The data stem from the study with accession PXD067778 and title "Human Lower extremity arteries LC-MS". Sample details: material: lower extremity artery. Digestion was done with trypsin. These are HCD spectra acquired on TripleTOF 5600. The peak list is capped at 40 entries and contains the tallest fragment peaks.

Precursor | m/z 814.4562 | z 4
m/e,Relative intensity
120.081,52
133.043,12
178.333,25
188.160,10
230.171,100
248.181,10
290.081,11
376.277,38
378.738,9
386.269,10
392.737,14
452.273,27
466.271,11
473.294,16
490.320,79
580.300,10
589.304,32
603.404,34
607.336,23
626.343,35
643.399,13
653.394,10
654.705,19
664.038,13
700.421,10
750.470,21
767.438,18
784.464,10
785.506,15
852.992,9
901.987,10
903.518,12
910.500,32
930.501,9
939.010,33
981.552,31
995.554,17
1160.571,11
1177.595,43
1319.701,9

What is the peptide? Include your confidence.
[+229.1629]-RIGNNFMDGLK[+229.1629]DGIILC[+57.0215]EFINK[+229.1629]
Certainty: high

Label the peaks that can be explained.
Imm-F 120.081, Imm-C(cam) 133.043, whole tag 230.171, internal-C[+57.0215]E 290.081, y1 376.277, b1 386.269, b5 2+ 392.737, b6 2+ 466.271, y2-NH3 473.294, y2 490.320, b8-H2O 2+ 580.300, b8 2+ 589.304, y3 603.404, b12 3+ 607.336, b13 3+ 626.343, internal-DGLK[+229.1629] 643.399, b4-NH3 653.394, b14 3+ 664.038, y4 750.470, b5-NH3 767.438, b5 784.464, b11 2+ 852.992, b12-NH3 2+ 901.987, b12 2+ 910.500, b13-NH3 2+ 930.501, b13 2+ 939.010, b14 2+ 995.554, b8-NH3 1160.571, b8 1177.595